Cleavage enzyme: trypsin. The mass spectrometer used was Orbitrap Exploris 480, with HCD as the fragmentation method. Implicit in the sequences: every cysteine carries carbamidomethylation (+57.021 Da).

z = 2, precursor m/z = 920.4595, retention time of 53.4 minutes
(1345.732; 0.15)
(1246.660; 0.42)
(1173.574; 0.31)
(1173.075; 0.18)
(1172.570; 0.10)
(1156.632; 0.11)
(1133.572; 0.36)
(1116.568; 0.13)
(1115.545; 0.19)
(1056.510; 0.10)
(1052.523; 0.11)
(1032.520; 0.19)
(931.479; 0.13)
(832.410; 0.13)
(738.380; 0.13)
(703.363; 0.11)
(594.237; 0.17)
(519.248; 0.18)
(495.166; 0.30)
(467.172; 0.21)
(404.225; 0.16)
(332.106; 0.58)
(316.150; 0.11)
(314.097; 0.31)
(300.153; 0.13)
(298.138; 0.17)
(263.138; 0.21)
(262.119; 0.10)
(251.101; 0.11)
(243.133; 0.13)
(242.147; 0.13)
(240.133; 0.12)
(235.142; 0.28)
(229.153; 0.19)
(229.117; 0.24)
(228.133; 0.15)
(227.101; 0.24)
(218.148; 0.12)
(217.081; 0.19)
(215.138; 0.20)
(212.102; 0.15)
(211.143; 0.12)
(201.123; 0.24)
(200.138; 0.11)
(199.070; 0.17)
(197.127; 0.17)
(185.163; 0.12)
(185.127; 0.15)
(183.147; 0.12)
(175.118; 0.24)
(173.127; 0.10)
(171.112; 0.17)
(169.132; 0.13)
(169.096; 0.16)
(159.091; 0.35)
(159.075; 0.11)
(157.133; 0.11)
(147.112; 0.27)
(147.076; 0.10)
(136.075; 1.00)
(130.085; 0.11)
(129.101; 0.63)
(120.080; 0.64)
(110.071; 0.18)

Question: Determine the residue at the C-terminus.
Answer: The residue is lysine (K).

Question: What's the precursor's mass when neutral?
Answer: 1838.904 Da. Working: subtract the proton mass 1.00728 from the m/z, then multiply by 2.

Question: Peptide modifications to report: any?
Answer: Modifications to report: none.

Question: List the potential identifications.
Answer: DTDYVITTVELADWAK
Confidence: 0.99

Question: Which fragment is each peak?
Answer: 129.101 = y1-H2O+, 130.085 = y1-NH3+, 136.075 = Y immonium, 147.112 = y1+, 157.133 = int LA-CO, 159.091 = W immonium, 185.127 = int LA, 197.127 = int IT-H2O, 199.070 = b2-H2O+, 200.138 = y2-H2O+, 201.123 = y2-NH3+, 215.138 = int IT, 217.081 = b2+, 218.148 = y2+, 229.117 = int VE, 235.142 = int YV-CO, 243.133 = int EL, 263.138 = int YV, 300.153 = int LAD, 314.097 = b3-H2O+, 332.106 = b3+, 404.225 = y3+, 467.172 = a4+, 495.166 = b4+, 519.248 = y4+, 594.237 = b5+, 703.363 = y6+, 832.410 = y7+, 931.479 = y8+, 1032.520 = y9+, 1115.545 = y10-H2O+, 1133.572 = y10+, 1246.660 = y11+, 1345.732 = y12+

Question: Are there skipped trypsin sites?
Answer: There are none.

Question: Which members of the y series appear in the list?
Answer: y1, y2, y3, y4, y6, y7, y8, y9, y10, y11 and y12.

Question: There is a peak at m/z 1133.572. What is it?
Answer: The ion at m/z 1133.572 is y10+, corresponding to the last 10 residues (TTVELADWAK), charge 1+.

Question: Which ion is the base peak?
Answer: Peak m/z 136.075 -> Y immonium: the immonium ion of tyrosine.